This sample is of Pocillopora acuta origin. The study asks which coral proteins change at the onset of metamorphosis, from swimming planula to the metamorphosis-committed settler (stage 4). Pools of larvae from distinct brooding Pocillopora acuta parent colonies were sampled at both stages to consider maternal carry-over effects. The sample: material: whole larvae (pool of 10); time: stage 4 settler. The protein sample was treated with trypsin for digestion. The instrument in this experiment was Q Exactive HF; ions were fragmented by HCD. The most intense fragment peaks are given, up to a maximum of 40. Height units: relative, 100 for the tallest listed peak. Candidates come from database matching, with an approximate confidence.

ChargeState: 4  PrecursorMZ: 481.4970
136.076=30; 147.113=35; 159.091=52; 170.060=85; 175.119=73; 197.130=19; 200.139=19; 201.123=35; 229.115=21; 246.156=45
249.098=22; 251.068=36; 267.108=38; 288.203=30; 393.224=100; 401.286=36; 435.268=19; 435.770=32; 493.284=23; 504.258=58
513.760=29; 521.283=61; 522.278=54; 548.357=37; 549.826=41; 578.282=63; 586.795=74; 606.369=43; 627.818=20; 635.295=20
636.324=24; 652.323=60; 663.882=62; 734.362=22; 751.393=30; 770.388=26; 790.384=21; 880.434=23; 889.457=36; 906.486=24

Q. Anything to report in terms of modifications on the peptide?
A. None to report.

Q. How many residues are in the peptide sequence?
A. It contains 15 residues.

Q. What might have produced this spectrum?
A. WEHLQLVHEVMQFAR, firm, 99%

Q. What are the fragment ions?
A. 159.091 Imm-W, 175.119 y1, 246.156 y2, 249.098 int(EH-H2O), 267.108 int(EH), 393.224 y3, 504.258 y4-NH3, 513.760 b8-NH3++, 521.283 y4, 522.278 b8++, 578.282 b9-NH3++, 586.795 b9++, 627.818 b10-NH3++, 635.295 y5-NH3, 636.324 b10++, 652.323 y5, 734.362 y6-NH3, 751.393 y6, 790.384 b6-NH3, 880.434 y7, 889.457 b7-NH3, 906.486 b7

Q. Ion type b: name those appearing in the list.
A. b7, b8, b9 and b10.

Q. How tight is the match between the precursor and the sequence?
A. m/z (calc) = 481.4978; error = -1.7 ppm.